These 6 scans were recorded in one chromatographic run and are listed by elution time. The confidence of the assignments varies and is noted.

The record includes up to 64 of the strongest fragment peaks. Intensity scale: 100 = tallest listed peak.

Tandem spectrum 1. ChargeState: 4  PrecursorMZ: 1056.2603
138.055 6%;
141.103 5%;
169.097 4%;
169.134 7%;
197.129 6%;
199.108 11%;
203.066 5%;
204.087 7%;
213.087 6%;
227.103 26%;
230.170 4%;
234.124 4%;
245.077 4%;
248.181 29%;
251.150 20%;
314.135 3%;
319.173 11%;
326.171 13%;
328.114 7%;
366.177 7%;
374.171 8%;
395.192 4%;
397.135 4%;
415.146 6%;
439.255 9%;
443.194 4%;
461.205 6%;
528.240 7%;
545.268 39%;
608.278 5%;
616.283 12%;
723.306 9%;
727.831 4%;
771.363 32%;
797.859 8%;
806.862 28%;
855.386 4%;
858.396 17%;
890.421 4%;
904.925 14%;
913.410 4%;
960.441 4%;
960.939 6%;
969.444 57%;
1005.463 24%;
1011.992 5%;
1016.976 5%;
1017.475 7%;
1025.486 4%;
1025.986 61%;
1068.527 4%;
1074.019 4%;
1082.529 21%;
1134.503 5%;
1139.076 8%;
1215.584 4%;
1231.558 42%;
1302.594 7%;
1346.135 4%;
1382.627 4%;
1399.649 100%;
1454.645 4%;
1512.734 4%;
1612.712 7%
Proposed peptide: (+229.16)-LHDNQN(+0.98)GWSGDSAPVELILSDETLPAPEFSPEPESGR selected as M+1
Chance of being right: 75%
Alternative assignments: (+229.16)-LHDN(+0.98)QNGWSGDSAPVELILSDETLPAPEFSPEPESGR selected as M+1, probability 10%
Fragment ions for the first candidate:
138.055 6% ?;
141.103 5% internal AP-28;
169.097 4% internal AP;
169.134 7% internal PV-28;
197.129 6% internal PV;
199.108 11% internal PE-28;
203.066 5% internal DS;
204.087 7% ?;
213.087 6% ?;
227.103 26% internal PE;
230.170 4% whole tag;
234.124 4% ?;
245.077 4% internal DE;
248.181 29% ?;
251.150 20% ?;
314.135 3% internal SPE;
319.173 11% y3;
326.171 13% internal PVE;
328.114 7% ?;
366.177 7% ?;
374.171 8% internal PEF;
395.192 4% internal PAPE;
397.135 4% ?;
415.146 6% ?;
439.255 9% internal PVEL;
443.194 4% ?;
461.205 6% internal PEFS;
528.240 7% y5-17;
545.268 39% y5;
608.278 5% ?;
616.283 12% y11(2+);
723.306 9% ?;
727.831 4% b11(2+);
771.363 32% y7;
797.859 8% b13-18(2+);
806.862 28% b13(2+);
855.386 4% b14(2+);
858.396 17% y8;
890.421 4% ?;
904.925 14% b15(2+);
913.410 4% ?;
960.441 4% b16-18(2+);
960.939 6% b16-17(2+);
969.444 57% b16(2+);
1005.463 24% y9;
1011.992 5% ?;
1016.976 5% b17-18(2+);
1017.475 7% b17-17(2+);
1025.486 4% ?;
1025.986 61% b17(2+);
1068.527 4% ?;
1074.019 4% b18-17(2+);
1082.529 21% b18(2+);
1134.503 5% y10;
1139.076 8% b19(2+);
1215.584 4% ?;
1231.558 42% y11;
1302.594 7% y12;
1346.135 4% b23-18(2+);
1382.627 4% y13-17;
1399.649 100% y13;
1454.645 4% b11;
1512.734 4% y14;
1612.712 7% b13

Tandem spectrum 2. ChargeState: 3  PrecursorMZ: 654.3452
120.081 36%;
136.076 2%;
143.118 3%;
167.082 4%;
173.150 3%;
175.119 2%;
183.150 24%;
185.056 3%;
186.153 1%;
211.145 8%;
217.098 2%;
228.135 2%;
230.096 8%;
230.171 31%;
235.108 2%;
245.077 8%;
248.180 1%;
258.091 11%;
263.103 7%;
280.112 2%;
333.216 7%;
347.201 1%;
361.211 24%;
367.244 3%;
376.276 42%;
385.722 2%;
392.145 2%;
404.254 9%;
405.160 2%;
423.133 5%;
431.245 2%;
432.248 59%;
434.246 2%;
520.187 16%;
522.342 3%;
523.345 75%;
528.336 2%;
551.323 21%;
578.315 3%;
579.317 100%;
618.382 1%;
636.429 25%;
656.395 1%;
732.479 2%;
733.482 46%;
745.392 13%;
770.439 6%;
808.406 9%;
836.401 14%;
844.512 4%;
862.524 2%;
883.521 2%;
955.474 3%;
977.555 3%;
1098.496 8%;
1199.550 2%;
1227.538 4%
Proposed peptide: (+229.16)-MAFPC(+57.02)FDEPLFK(+229.16) selected as M+1
Chance of being right: 99%
PTMs: a TMT 6/10/11-plex tag on the N-terminus, carbamidomethylation on C5 and a TMT 6/10/11-plex tag on K12; Monoisotopic mass: 1959.0040 Da; Explained intensity: 90%; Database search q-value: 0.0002
Fragment ions:
120.081 36% imm F;
136.076 2% ?;
143.118 3% ?;
167.082 4% ?;
173.150 3% ?;
175.119 2% ?;
183.150 24% internal PL-28;
185.056 3% ?;
186.153 1% ?;
211.145 8% internal PL;
217.098 2% ?;
228.135 2% ?;
230.096 8% internal PC(+57.02)-28;
230.171 31% whole tag;
235.108 2% internal FD-28;
245.077 8% internal DE;
248.180 1% ?;
258.091 11% internal PC(+57.02);
263.103 7% internal FD;
280.112 2% ?;
333.216 7% a1;
347.201 1% ?;
361.211 24% b1;
367.244 3% y4(2+);
376.276 42% y1;
385.722 2% ?;
392.145 2% internal FDE;
404.254 9% a2;
405.160 2% internal FPC(+57.02);
423.133 5% internal C(+57.02)FD;
431.245 2% ?;
432.248 59% b2;
434.246 2% ?;
520.187 16% internal PC(+57.02)FD;
522.342 3% ?;
523.345 75% y2;
528.336 2% ?;
551.323 21% a3;
578.315 3% ?;
579.317 100% b3;
618.382 1% ?;
636.429 25% y3;
656.395 1% ?;
732.479 2% ?;
733.482 46% y4;
745.392 13% ?;
770.439 6% ?;
808.406 9% a5;
836.401 14% b5;
844.512 4% y5-18;
862.524 2% y5;
883.521 2% ?;
955.474 3% ?;
977.555 3% y6;
1098.496 8% b7;
1199.550 2% a8;
1227.538 4% b8

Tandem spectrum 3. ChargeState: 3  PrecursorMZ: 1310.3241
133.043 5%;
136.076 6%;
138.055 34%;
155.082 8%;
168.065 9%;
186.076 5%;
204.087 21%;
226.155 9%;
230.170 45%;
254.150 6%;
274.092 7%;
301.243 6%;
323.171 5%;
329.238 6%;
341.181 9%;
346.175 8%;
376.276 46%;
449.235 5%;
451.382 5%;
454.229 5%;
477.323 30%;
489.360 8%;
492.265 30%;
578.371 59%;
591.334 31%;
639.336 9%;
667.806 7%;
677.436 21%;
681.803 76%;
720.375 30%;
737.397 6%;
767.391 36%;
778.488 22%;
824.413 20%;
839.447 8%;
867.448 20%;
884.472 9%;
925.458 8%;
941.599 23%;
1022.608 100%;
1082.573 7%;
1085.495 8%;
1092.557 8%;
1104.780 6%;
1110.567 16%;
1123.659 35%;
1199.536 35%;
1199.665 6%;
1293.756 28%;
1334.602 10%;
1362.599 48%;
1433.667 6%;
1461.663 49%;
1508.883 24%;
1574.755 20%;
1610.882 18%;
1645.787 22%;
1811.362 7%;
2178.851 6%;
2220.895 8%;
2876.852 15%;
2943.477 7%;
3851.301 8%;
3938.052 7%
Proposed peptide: (+229.16)-FDFQGTC(+57.02)NYVLATTGC(+57.02)PGVSTQ(+0.98)GLTPFTVTTK(+229.16) selected as M+1
Chance of being right: 85%
PTMs: a TMT 6/10/11-plex tag on the N-terminus, carbamidomethylation on C7, carbamidomethylation on C16, deamidation on Q22 and a TMT 6/10/11-plex tag on K32; Monoisotopic mass: 3926.9476 Da; Explained intensity: 62%
Fragment ions:
133.043 5% imm C(cam);
136.076 6% imm Y;
138.055 34% ?;
155.082 8% internal PG;
168.065 9% ?;
186.076 5% ?;
204.087 21% ?;
226.155 9% ?;
230.170 45% whole tag;
254.150 6% internal PGV;
274.092 7% ?;
301.243 6% ?;
323.171 5% ?;
329.238 6% ?;
341.181 9% internal PGVS;
346.175 8% internal TPF;
376.276 46% y1;
449.235 5% ?;
451.382 5% ?;
454.229 5% ?;
477.323 30% y2;
489.360 8% ?;
492.265 30% b2;
578.371 59% y3;
591.334 31% ?;
639.336 9% b3;
667.806 7% ?;
677.436 21% y4;
681.803 76% ?;
720.375 30% ?;
737.397 6% ?;
767.391 36% b4;
778.488 22% y5;
824.413 20% b5;
839.447 8% ?;
867.448 20% ?;
884.472 9% ?;
925.458 8% b6;
941.599 23% ?;
1022.608 100% y7;
1082.573 7% ?;
1085.495 8% b7;
1092.557 8% ?;
1104.780 6% ?;
1110.567 16% ?;
1123.659 35% y8;
1199.536 35% b8;
1199.665 6% ?;
1293.756 28% y10;
1334.602 10% a9;
1362.599 48% b9;
1433.667 6% a10;
1461.663 49% b10;
1508.883 24% ?;
1574.755 20% b11;
1610.882 18% y13;
1645.787 22% b12;
1811.362 7% ?;
2178.851 6% ?;
2220.895 8% ?;
2876.852 15% ?;
2943.477 7% ?;
3851.301 8% ?;
3938.052 7% ?

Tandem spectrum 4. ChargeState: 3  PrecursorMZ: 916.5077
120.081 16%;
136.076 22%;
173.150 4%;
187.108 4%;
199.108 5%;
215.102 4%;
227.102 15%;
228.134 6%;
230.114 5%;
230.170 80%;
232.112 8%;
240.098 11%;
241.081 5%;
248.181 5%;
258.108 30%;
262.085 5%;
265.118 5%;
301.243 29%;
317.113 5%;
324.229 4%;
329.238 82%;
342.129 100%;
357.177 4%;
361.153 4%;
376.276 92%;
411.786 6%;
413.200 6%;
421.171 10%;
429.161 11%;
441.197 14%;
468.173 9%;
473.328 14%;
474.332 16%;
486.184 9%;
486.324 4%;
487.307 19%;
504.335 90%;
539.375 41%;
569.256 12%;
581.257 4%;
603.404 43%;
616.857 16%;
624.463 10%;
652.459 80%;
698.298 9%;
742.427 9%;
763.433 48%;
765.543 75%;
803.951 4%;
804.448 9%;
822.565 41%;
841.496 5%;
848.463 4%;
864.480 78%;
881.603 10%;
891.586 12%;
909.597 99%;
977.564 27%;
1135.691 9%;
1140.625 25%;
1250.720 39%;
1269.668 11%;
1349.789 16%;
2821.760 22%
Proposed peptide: (+229.16)-VPLILGSPEDVQEYLTC(+57.02)VQK(+229.16) selected as M+1
Chance of being right: 99%
PTMs: a TMT 6/10/11-plex tag on the N-terminus, carbamidomethylation on C17 and a TMT 6/10/11-plex tag on K20; Monoisotopic mass: 2745.5028 Da; Explained intensity: 88%; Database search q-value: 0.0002
Fragment ions:
120.081 16% ?;
136.076 22% imm Y;
173.150 4% ?;
187.108 4% internal DV-28;
199.108 5% internal PE-28;
215.102 4% internal DV;
227.102 15% internal PE;
228.134 6% internal VQ;
230.114 5% internal QE-28;
230.170 80% whole tag;
232.112 8% ?;
240.098 11% internal QE-18;
241.081 5% ?;
248.181 5% ?;
258.108 30% internal QE;
262.085 5% internal TC(+57.02);
265.118 5% ?;
301.243 29% a1;
317.113 5% ?;
324.229 4% internal PLI;
329.238 82% b1;
342.129 100% internal PED;
357.177 4% internal VQE;
361.153 4% internal TC(+57.02)V;
376.276 92% y1;
411.786 6% ?;
413.200 6% ?;
421.171 10% internal QEY;
429.161 11% internal SPED;
441.197 14% internal PEDV;
468.173 9% ?;
473.328 14% ?;
474.332 16% ?;
486.184 9% ?;
486.324 4% y2-18;
487.307 19% y2-17;
504.335 90% y2;
539.375 41% b3;
569.256 12% internal PEDVQ;
581.257 4% ?;
603.404 43% y3;
616.857 16% ?;
624.463 10% a4;
652.459 80% b4;
698.298 9% internal PEDVQE;
742.427 9% ?;
763.433 48% y4;
765.543 75% b5;
803.951 4% ?;
804.448 9% ?;
822.565 41% b6;
841.496 5% ?;
848.463 4% ?;
864.480 78% y5;
881.603 10% a7;
891.586 12% b7-18;
909.597 99% b7;
977.564 27% y6;
1135.691 9% b9;
1140.625 25% y7;
1250.720 39% b10;
1269.668 11% y8;
1349.789 16% b11;
2821.760 22% ?

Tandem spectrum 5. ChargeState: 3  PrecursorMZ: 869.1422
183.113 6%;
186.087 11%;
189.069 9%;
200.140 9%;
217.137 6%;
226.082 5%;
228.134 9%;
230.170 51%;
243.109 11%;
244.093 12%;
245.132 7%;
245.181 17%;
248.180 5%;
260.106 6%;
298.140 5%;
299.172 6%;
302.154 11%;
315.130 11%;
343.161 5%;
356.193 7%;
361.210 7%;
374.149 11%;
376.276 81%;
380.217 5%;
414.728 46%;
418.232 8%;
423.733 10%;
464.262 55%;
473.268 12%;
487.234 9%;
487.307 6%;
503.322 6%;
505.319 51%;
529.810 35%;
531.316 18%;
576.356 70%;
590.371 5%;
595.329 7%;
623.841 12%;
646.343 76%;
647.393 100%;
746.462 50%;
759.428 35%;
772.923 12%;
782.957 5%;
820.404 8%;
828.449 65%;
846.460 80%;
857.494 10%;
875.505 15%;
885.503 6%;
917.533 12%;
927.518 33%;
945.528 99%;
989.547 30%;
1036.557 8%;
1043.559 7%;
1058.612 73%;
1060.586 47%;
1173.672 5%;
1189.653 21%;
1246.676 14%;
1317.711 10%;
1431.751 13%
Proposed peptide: (+229.16)-MGIDISVLMGANIANEVAAEK(+229.16) selected as M+1
Chance of being right: 99%
PTMs: a TMT 6/10/11-plex tag on the N-terminus and a TMT 6/10/11-plex tag on K21; Monoisotopic mass: 2603.4068 Da; Explained intensity: 82%; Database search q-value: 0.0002
Fragment ions:
183.113 6% ?;
186.087 11% internal AN;
189.069 9% internal MG;
200.140 9% internal NI-28;
217.137 6% internal LM-28;
226.082 5% internal NE-18;
228.134 9% internal NI;
230.170 51% whole tag;
243.109 11% internal GAN;
244.093 12% internal NE;
245.132 7% internal LM;
245.181 17% ?;
248.180 5% ?;
260.106 6% internal MGA;
298.140 5% ?;
299.172 6% internal ANI;
302.154 11% internal LMG;
315.130 11% internal ANE;
343.161 5% internal NEV;
356.193 7% internal GANI;
361.210 7% b1;
374.149 11% internal MGAN;
376.276 81% y1;
380.217 5% ?;
414.728 46% ?;
418.232 8% b2;
423.733 10% ?;
464.262 55% ?;
473.268 12% ?;
487.234 9% ?;
487.307 6% y2-18;
503.322 6% a3;
505.319 51% y2;
529.810 35% ?;
531.316 18% b3;
576.356 70% y3;
590.371 5% ?;
595.329 7% ?;
623.841 12% ?;
646.343 76% b4;
647.393 100% y4;
746.462 50% y5;
759.428 35% b5;
772.923 12% ?;
782.957 5% ?;
820.404 8% ?;
828.449 65% b6-18;
846.460 80% b6;
857.494 10% y6-18;
875.505 15% y6;
885.503 6% ?;
917.533 12% a7;
927.518 33% b7-18;
945.528 99% b7;
989.547 30% y7;
1036.557 8% ?;
1043.559 7% y8-17;
1058.612 73% b8;
1060.586 47% y8;
1173.672 5% y9;
1189.653 21% b9;
1246.676 14% b10;
1317.711 10% b11;
1431.751 13% b12

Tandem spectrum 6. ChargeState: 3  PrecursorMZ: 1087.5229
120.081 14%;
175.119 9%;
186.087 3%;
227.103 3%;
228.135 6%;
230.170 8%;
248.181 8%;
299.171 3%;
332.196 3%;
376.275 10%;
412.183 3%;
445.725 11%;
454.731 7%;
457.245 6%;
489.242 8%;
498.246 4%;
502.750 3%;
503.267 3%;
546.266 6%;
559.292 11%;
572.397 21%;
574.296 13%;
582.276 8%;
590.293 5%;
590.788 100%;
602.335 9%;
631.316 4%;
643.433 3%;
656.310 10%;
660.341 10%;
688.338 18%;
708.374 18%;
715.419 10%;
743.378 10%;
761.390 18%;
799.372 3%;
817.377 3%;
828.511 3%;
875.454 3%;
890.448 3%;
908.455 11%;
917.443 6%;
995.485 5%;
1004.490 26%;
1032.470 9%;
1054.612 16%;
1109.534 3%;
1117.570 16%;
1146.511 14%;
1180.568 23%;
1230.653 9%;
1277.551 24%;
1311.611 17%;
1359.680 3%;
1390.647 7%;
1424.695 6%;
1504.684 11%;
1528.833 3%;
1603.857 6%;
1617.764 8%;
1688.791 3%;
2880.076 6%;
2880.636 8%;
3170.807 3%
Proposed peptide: (+229.16)-EEATTFSNAMLFALNIMNSQEGGPSSQR selected as M+1
Chance of being right: 99%
PTMs: a TMT 6/10/11-plex tag on the N-terminus; Monoisotopic mass: 3258.5488 Da; Explained intensity: 42%; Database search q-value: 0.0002
Fragment ions:
120.081 14% imm F;
175.119 9% y1;
186.087 3% ?;
227.103 3% ?;
228.135 6% ?;
230.170 8% whole tag;
248.181 8% ?;
299.171 3% internal ALN;
332.196 3% internal LFA;
376.275 10% ?;
412.183 3% ?;
445.725 11% ?;
454.731 7% ?;
457.245 6% ?;
489.242 8% ?;
498.246 4% ?;
502.750 3% ?;
503.267 3% ?;
546.266 6% ?;
559.292 11% b3;
572.397 21% ?;
574.296 13% y5;
582.276 8% ?;
590.293 5% ?;
590.788 100% ?;
602.335 9% ?;
631.316 4% y6;
643.433 3% ?;
656.310 10% ?;
660.341 10% b4;
688.338 18% y7;
708.374 18% ?;
715.419 10% ?;
743.378 10% b5-18;
761.390 18% b5;
799.372 3% y8-18;
817.377 3% y8;
828.511 3% ?;
875.454 3% ?;
890.448 3% b6-18;
908.455 11% b6;
917.443 6% ?;
995.485 5% b7;
1004.490 26% ?;
1032.470 9% y10;
1054.612 16% ?;
1109.534 3% b8;
1117.570 16% ?;
1146.511 14% y11;
1180.568 23% b9;
1230.653 9% ?;
1277.551 24% y12;
1311.611 17% b10;
1359.680 3% ?;
1390.647 7% y13;
1424.695 6% b11;
1504.684 11% y14;
1528.833 3% ?;
1603.857 6% ?;
1617.764 8% y15;
1688.791 3% y16;
2880.076 6% ?;
2880.636 8% ?;
3170.807 3% ?

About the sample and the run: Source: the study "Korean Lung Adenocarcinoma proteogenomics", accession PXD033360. The biological source of the sample is Homo sapiens. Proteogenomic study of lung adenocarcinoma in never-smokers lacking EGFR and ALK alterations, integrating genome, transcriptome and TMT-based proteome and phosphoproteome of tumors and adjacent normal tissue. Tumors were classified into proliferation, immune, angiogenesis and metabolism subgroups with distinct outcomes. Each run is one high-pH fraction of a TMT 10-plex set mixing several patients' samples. The sample: material: lung tissue; clinical group: never-smoker lung adenocarcinoma without EGFR or ALK alteration; extract: tryptic peptides, high-pH reversed-phase fraction, global proteome; fraction: 10. Digestion of the proteins employed trypsin. Data were collected with HCD fragmentation on Q Exactive.